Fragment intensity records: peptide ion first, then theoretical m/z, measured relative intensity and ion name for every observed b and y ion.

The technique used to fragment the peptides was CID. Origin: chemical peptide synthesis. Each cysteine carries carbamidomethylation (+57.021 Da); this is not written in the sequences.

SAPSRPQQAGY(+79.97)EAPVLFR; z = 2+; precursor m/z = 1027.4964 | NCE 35
322.187 4 y2
435.271 12 y3
499.262 16 b5
534.340 2 y4
566.265 1 y9(2+)
596.315 2 b6
612.264 2 b11(2+)
631.393 28 y5
676.785 2 b12(2+)
702.430 43 y6
712.304 3 b13(2+)
724.374 7 b7
760.830 3 b14(2+)
778.369 31 y13(2+)
810.364 2 b15(2+)
831.472 12 y7
852.432 12 b8
856.419 13 y14(2+)
866.906 1 b16(2+)
899.935 30 y15(2+)
923.469 11 b9
940.441 7 b17(2+)
948.462 100 y16(2+)
980.491 4 b10
983.980 8 y17(2+)
1074.502 3 y8
1131.523 15 y9
1202.561 19 y10
1223.521 5 b11
1330.619 2 y11
1352.563 29 b12
1423.600 26 b13
1458.678 4 y12
1520.653 3 b14
1555.730 40 y13
1619.721 18 b15
1732.805 9 b16
1798.864 1 y15
1879.874 11 b17

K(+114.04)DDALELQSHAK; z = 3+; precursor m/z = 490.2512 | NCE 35
147.113 6 y1
179.590 3 b2(2+)
218.150 15 y2
221.624 2 y4(2+)
272.622 6 b4(2+)
285.653 12 y5(2+)
329.164 8 b5(2+)
342.195 77 y6(2+)
355.209 13 y3
358.172 18 b2
393.685 20 b6(2+)
406.717 43 y7(2+)
442.241 85 y4
450.227 15 b7(2+)
463.259 25 y8(2+)
473.199 60 b3
498.777 8 y9(2+)
514.256 6 b8(2+)
544.236 53 b4
556.291 61 y10(2+)
557.772 12 b9(2+)
570.299 100 y5
613.804 43 y11(2+)
626.302 6 b10(2+)
657.320 58 b5
661.820 57 b11(2+)
683.383 71 y6
786.363 95 b6
812.426 32 y7
899.447 8 b7
925.510 1 y8
1114.537 1 b9

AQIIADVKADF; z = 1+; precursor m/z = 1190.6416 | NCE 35
426.271 4 b4
480.245 20 y4
497.308 1 b5
579.314 16 y5
612.335 9 b6
694.341 16 y6
711.404 39 b7
765.378 9 y7
839.499 2 b8
878.462 6 y8
910.536 63 b9
991.546 6 y9
1025.563 100 b10

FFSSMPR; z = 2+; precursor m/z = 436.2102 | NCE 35
272.172 5 y2
295.144 46 b2
382.176 7 b3
403.212 4 y3
490.244 8 y4
577.276 100 y5
600.249 2 b5
724.345 3 y6